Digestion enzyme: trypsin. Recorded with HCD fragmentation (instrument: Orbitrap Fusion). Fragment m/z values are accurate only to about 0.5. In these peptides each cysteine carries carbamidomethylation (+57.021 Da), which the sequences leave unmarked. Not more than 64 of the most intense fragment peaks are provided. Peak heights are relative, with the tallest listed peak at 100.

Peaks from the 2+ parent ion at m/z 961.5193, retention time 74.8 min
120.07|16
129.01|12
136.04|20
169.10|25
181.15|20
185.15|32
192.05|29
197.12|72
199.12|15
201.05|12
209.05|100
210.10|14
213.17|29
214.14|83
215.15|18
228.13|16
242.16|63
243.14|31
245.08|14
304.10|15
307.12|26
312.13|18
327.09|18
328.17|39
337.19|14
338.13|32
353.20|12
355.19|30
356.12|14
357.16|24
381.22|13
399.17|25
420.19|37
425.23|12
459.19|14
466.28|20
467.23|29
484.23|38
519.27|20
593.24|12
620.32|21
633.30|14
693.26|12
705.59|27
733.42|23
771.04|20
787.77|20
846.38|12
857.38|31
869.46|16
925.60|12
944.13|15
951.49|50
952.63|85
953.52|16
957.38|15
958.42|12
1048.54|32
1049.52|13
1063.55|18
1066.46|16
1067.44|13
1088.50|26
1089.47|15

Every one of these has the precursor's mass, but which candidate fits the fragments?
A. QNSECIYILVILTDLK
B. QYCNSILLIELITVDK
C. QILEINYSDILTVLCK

QILEINYSDILTVLCK, labeled C.

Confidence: 0.99
Assignments:
y2+: 307.12
y3+: 420.19
y4+: 519.27
y5+: 620.32
y6+: 733.42
y9+: 1048.54
b2+: 242.16
b3+: 355.19
b4+: 484.23
y1-H2O+: 129.01
b3-H2O+: 337.19
b3-NH3+: 338.13
b4-H2O+: 466.28
b4-NH3+: 467.23
b6-H2O+: 693.26
b7-NH3+: 857.38
a2+: 214.14
y7+ or a7+: 846.38
prec-H2O++: 952.63
Y immonium: 136.04
y9+ 13C: 1049.52